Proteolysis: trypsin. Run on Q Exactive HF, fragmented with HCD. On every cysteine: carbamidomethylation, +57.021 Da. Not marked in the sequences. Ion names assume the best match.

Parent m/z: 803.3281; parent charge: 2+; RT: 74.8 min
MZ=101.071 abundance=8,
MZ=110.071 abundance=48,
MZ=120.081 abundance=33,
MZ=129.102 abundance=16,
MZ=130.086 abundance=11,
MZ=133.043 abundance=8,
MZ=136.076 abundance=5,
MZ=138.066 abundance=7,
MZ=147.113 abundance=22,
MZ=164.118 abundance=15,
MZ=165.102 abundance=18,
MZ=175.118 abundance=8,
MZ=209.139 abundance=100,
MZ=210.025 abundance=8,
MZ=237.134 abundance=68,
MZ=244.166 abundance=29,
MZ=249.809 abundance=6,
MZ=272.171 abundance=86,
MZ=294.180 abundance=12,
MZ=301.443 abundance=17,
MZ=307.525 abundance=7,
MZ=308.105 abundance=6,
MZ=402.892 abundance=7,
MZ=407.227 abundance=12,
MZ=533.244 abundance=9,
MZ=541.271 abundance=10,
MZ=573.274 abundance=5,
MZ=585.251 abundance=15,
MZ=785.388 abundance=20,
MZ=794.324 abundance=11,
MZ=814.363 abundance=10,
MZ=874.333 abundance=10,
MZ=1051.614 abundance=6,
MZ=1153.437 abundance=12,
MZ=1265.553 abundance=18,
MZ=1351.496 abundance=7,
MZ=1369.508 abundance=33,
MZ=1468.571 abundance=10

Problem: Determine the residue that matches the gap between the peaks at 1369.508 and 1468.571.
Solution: The observed gap, 99.063, agrees with the residue mass of valine (V), 99.068.

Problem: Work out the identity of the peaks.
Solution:
y1: 147.11
y2: 294.18
y4: 585.25
y9: 1153.44
y11: 1369.51
y12: 1468.57
b2: 237.13
b8: 874.33
y1-H2O: 129.10
y1-NH3: 130.09
y11-H2O: 1351.50
a2: 209.14
precursor-H2O++: 794.32
int FC: 308.11
imm(H): 110.07
imm(F): 120.08
imm(C(cam)): 133.04

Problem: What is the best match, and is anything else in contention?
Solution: HVTDCSSSFCMFK
Confidence: 0.99
Other contenders: none found